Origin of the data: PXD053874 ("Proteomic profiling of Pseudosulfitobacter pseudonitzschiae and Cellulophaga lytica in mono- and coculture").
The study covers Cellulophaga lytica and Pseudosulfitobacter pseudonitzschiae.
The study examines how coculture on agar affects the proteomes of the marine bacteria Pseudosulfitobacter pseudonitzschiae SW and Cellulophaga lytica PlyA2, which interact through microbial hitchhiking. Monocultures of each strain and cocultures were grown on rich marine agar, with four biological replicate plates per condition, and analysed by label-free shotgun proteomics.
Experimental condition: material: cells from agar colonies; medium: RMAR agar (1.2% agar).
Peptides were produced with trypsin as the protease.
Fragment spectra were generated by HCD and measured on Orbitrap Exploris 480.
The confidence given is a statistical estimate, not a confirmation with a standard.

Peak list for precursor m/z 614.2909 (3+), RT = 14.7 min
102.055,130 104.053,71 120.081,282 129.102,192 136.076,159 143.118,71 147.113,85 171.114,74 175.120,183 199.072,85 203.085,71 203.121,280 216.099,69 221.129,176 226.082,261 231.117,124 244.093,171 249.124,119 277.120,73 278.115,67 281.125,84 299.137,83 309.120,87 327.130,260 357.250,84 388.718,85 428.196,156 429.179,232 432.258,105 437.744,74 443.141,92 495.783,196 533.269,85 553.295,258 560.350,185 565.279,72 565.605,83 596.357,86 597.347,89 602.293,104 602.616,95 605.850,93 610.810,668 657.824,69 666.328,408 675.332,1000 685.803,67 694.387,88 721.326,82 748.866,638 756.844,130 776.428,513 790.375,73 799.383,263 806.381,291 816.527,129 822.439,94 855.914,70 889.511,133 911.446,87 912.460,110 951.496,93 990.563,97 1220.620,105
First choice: ENTFEDDTITDKKER [0.99]
Mods: none
Chemical formula: C76H121N21O32
Calculated mass: 1839.8487 Da
Mass error: +1.2 ppm
Backbone bonds with an ion: 11 of 14
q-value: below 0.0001
Protein: Methyltransferase type 11 (Celly_0622, F0RB55)
Peak identities:
102.055,130[a1] 104.053,71[?] 120.081,282[imm. F] 129.102,192[?] 136.076,159[?] 143.118,71[?] 147.113,85[?] 171.114,74[?] 175.120,183[y1] 199.072,85[?] 203.085,71[?] 203.121,280[?] 216.099,69[a2] 221.129,176[internal TF-CO] 226.082,261[b2-H2O] 231.117,124[?] 244.093,171[b2] 249.124,119[internal TF] 277.120,73[internal FE] 278.115,67[?] 281.125,84[?] 299.137,83[?] 309.120,87[?] 327.130,260[b3-H2O] 357.250,84[?] 388.718,85[y6++] 428.196,156[?] 429.179,232[?] 432.258,105[y3] 437.744,74[?] 443.141,92[?] 495.783,196[y8++] 533.269,85[?] 553.295,258[y9++] 560.350,185[y4] 565.279,72[?] 565.605,83[?] 596.357,86[?] 597.347,89[?] 602.293,104[y10-NH3++] 602.616,95[?] 605.850,93[?] 610.810,668[y10++] 657.824,69[?] 666.328,408[y11-H2O++] 675.332,1000[y11++] 685.803,67[?] 694.387,88[?] 721.326,82[?] 748.866,638[y12++] 756.844,130[?] 776.428,513[y6] 790.375,73[?] 799.383,263[y13++] 806.381,291[?] 816.527,129[?] 822.439,94[?] 855.914,70[?] 889.511,133[y7] 911.446,87[?] 912.460,110[?] 951.496,93[?] 990.563,97[y8] 1220.620,105[y10]